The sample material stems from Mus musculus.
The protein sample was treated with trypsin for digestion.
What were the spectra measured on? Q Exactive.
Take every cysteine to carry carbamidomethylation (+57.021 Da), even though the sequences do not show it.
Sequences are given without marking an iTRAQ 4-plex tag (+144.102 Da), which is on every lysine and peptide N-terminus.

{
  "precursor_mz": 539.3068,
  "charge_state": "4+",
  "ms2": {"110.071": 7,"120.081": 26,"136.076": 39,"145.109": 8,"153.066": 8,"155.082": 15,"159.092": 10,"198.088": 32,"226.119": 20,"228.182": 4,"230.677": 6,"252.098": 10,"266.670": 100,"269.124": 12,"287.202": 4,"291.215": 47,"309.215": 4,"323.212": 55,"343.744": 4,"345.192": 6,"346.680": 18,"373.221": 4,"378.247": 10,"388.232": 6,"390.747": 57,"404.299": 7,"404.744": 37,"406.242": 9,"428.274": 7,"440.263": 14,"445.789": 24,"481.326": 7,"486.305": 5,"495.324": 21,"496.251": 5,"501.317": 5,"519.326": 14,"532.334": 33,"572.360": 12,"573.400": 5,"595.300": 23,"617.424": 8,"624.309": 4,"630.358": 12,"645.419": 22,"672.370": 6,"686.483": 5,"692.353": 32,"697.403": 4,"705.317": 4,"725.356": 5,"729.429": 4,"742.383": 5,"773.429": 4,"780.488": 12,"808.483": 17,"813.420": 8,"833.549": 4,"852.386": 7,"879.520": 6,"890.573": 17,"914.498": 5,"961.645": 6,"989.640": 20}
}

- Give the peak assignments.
  y1 291.22
y2 378.25
y4 595.30
y5 692.35
y5++ 346.68
b3 573.40
b3++ 287.20
b4 686.48
b4++ 343.74
b5 833.55
b6 890.57
b6++ 445.79
b7 989.64
b7++ 495.32
b9++ 572.36
y11-NH3++ 624.31
a7 961.65
internal-PGA 226.12
Imm-F 120.08
intact tag 145.11

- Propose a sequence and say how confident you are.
  KGVLFGVPGAFTPGCSK, probability 99%

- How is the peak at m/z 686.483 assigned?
  m/z 686.483 corresponds to b4, i.e. the first 4 residues (KGVL), charge 1+.

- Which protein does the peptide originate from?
  Peroxiredoxin-5, mitochondrial (Prdx5, P99029), residues 82 to 98.

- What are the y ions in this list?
  y1, y2, y4 and y5.

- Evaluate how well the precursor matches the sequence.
  Calculated m/z: 539.3081; error: -2.4 ppm.